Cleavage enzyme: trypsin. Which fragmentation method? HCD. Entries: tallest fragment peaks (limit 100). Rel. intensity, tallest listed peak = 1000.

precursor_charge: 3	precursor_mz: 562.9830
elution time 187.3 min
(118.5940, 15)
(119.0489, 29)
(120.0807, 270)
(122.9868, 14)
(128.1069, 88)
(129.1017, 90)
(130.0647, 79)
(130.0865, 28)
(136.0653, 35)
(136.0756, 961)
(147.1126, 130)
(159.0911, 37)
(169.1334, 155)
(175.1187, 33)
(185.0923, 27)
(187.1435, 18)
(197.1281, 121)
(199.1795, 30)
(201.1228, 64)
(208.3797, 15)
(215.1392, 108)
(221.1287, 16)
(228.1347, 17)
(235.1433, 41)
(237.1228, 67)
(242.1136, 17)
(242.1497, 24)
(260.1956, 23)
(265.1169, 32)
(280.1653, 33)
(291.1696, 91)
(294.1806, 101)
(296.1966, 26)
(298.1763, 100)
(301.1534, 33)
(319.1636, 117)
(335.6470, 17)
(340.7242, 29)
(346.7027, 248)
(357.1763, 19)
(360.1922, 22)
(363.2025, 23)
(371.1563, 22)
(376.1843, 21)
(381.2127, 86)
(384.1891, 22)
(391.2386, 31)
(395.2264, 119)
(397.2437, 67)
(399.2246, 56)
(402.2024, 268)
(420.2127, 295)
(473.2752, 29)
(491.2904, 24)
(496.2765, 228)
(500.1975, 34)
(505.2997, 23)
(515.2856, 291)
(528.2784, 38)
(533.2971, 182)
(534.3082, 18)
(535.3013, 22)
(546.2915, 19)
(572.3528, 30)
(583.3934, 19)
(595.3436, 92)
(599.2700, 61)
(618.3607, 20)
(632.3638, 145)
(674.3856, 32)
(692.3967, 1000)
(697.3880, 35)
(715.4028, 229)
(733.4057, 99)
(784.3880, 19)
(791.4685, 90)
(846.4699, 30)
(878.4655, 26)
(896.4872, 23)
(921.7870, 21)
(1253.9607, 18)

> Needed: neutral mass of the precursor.
From (m/z − 1.00728) × 3 we get 1685.927 Da.

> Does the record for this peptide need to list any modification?
Yes, specifically acetylation on the N-terminus.

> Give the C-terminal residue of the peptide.
The residue is lysine (K).

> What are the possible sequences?
(+42.01)-LYTLVTYVPVTTFK - 0.99

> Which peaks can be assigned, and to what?
147.1126,y(1)
294.1806,y(2)
395.2264,y(3)
496.2765,y(4)
595.3436,y(5)
298.1763,y(5)^2
692.3967,y(6)
346.7027,y(6)^2
791.4685,y(7)
319.1636,b(2)
420.2127,b(3)
533.2971,b(4)
632.3638,b(5)
733.4057,b(6)
129.1017,y(1)-H2O
130.0865,y(1)-NH3
674.3856,y(6)-H2O
301.1534,b(2)-H2O
402.2024,b(3)-H2O
515.2856,b(4)-H2O
715.4028,b(6)-H2O
878.4655,b(7)-H2O
128.1069,a(1)
291.1696,a(2)
505.2997,a(4)
169.1334,internal VP-CO
187.1435,internal TL-CO
197.1281,internal VP
201.1228,internal VT
215.1392,internal TL
237.1228,internal YT-CO
265.1169,internal YT
296.1966,internal VPV
360.1922,internal YVP
397.2437,internal VPVT
399.2246,internal PVTT
546.2915,internal PVTTF
120.0807,F immonium
136.0756,Y immonium

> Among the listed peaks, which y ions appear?
y1, y2, y3, y4, y5, y6 and y7.